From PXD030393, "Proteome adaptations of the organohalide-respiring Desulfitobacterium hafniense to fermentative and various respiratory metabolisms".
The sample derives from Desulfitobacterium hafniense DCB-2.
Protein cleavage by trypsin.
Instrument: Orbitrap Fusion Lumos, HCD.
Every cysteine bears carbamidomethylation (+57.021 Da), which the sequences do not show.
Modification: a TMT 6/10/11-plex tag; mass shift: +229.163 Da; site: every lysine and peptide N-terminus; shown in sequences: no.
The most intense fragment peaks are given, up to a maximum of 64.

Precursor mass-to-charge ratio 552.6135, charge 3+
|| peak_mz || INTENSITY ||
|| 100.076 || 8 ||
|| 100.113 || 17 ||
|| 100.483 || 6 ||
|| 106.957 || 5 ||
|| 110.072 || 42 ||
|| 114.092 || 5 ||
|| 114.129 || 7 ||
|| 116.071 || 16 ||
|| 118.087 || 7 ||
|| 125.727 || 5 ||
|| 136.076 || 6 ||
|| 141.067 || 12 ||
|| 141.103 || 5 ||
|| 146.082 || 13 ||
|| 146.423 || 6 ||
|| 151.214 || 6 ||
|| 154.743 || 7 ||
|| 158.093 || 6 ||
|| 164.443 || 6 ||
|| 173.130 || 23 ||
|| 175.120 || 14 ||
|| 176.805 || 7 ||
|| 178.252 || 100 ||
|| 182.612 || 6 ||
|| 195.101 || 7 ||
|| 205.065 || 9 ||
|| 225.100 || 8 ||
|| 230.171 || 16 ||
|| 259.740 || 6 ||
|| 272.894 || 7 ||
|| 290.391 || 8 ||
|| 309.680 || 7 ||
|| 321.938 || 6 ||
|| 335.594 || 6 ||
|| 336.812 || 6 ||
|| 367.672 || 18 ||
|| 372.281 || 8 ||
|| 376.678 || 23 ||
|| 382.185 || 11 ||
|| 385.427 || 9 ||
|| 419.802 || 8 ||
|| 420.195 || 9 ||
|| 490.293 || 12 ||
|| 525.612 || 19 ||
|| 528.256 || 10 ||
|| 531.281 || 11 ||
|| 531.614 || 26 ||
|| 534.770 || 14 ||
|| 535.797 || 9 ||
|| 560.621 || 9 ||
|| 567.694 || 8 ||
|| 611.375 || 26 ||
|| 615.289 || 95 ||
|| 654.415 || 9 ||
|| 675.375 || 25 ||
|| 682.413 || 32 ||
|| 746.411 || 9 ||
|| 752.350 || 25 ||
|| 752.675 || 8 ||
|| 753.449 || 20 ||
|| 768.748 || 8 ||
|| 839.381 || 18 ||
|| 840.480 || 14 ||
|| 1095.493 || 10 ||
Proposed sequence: M[+15.9949]IAGGAASHSEH[+15.9949]AR (75%)
Neutral mass: 1654.819 Da
Annotated peaks:
* 110.072 = Imm-H
* 158.093 = y1-17
* 175.120 = y1
* 230.171 = tag ion
* 367.672 = y6-18(2+)
* 376.678 = y6(2+)
* 382.185 = y3-17
* 420.195 = y7(2+)
* 490.293 = b2
* 528.256 = y4
* 531.281 = p-64(3+)
* 611.375 = b5-64
* 615.289 = y5
* 675.375 = b5
* 682.413 = b6-64
* 746.411 = b6
* 752.350 = y6
* 753.449 = b7-64
* 839.381 = y7
* 840.480 = b8-64
* 1095.493 = y11